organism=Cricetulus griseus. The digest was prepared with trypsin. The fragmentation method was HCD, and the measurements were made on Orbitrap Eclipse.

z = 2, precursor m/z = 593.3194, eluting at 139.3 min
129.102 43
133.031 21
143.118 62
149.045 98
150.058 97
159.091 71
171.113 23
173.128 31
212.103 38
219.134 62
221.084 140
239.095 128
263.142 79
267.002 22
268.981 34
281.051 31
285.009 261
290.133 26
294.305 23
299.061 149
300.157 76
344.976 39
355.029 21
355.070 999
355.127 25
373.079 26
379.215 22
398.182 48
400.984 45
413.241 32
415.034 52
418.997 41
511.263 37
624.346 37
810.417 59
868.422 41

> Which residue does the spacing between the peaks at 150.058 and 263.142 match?
Difference 113.084, in line with leucine or isoleucine (L/I) (residue mass 113.084).

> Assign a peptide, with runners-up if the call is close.
#1 LGELPNWILM, 99%

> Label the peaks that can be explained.
150.058,y1
263.142,y2
300.157,b3
159.091,immonium W
143.118,a2
810.417,b7
624.346,b6
413.241,b4
171.113,b2